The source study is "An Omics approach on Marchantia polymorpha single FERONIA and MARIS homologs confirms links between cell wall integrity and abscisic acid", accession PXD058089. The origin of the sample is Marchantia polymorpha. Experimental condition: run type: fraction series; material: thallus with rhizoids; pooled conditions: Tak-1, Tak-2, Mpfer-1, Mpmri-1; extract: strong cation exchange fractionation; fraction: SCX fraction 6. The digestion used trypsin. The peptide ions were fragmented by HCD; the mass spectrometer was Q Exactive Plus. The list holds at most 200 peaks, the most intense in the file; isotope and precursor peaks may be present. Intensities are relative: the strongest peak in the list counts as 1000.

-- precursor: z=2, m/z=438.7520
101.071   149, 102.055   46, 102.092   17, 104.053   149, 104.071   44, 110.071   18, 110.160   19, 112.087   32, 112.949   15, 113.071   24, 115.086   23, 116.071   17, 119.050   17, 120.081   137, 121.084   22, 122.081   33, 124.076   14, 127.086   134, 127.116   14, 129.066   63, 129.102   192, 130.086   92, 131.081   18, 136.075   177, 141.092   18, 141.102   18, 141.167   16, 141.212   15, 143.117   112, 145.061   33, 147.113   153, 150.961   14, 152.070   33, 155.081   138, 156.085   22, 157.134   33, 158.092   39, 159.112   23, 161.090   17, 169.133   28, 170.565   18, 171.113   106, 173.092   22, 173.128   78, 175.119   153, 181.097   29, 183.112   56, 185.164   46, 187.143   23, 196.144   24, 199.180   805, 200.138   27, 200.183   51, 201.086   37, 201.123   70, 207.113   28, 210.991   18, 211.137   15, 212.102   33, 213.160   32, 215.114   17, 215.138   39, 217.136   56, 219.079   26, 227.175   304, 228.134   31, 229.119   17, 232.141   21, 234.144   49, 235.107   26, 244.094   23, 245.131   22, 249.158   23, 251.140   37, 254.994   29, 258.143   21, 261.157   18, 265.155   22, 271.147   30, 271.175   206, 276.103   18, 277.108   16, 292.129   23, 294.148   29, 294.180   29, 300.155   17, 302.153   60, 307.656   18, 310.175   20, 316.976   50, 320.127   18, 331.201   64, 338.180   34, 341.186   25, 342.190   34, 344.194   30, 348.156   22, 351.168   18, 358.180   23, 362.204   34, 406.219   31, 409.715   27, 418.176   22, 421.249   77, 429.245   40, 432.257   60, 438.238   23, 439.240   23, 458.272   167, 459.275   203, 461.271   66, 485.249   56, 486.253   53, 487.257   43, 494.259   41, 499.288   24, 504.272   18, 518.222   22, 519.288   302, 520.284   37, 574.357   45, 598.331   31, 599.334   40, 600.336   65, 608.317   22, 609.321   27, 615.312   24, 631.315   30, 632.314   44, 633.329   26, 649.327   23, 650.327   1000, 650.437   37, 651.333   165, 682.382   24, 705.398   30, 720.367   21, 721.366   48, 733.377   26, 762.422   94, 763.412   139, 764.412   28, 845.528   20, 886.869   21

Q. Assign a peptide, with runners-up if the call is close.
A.
1) LIMSTVGR (confidence 99%)

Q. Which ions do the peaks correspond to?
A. y1 (175.119) | y2 (232.141) | y4 (432.257) | y5 (519.288) | y6 (650.327) | y7 (763.412) | b2 (227.175) | y1-17 (158.092) | y2-17 (215.114) | y5-18^2 (251.140) | y6-18 (632.314) | a2 (199.180) | internal TVG (258.143) | internal MST (320.127) | imm. M (104.053) | imm. R-17 (112.087) | a2+i (200.183) | y6+i (651.333) | y7+i (764.412)

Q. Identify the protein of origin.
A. Uncharacterized protein (AXG93_2982s1090, A0A176VXQ0), residues 649 to 656 (shared; other genes: 1).